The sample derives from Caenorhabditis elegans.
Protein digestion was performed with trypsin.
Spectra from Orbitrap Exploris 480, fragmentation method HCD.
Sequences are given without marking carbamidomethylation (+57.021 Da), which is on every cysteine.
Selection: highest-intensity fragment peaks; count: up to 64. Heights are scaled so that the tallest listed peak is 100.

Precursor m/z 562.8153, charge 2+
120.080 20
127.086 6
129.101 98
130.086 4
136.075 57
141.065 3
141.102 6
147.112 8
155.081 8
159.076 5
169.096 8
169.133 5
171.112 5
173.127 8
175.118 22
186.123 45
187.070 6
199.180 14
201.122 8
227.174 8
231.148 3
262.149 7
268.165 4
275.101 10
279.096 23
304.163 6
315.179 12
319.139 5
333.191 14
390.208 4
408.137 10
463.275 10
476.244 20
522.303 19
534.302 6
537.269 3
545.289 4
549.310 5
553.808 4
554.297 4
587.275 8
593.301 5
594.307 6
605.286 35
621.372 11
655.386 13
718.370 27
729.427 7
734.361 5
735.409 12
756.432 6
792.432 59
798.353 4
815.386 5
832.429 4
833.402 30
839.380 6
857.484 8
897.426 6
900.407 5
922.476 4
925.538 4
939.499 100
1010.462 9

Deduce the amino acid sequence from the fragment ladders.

The precursor ion (m/z 562.8153, charge 2+) has a neutral mass of 1123.616 Da.

y ions: C-terminus first, starting mass water plus a proton (19.018):
y1 175.118: +156.100 = R
y2 262.149: +87.031 = S
y4 522.303: +260.154 = maybe F + L/I; order not shown
y5 621.372: +99.069 = V
y6 735.409: +114.037 = N
y7 792.432: +57.023 = G
y8 939.499: +147.067 = F
Final y -> MH+: 185.12 = maybe G + K; order not shown

b ladder, starting at 1.007 for a proton, read from the N-terminus:
b2 186.123: +185.116 = maybe G + K; order not shown
b3 333.191: +147.068 = F
b4 390.208: +57.017 = G

The steps fix <185.116>FGNV<260.154>SR, where a mass stands for residues that they leave open.

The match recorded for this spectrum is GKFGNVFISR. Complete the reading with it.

185.116 Da is GK, whose residues add up to 185.116.
260.154 Da is FI, whose residues add up to 260.152.
The whole peptide comes to 1123.614 Da, against 1123.616 measured.

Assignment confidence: 0.99
Peak annotations:
- 175.118: y1
- 262.149: y2
- 522.303: y4
- 621.372: y5
- 735.409: y6
- 792.432: y7
- 939.499: y8
- 534.302: y9^2
- 186.123: b2
- 333.191: b3
- 390.208: b4
- 922.476: y8-NH3
- 169.096: b2-NH3
- 315.179: b3-H2O
- 553.808: prec-H2O^2
- 554.297: prec-NH3^2
- 319.139: internal FGN
- 120.080: imm(F)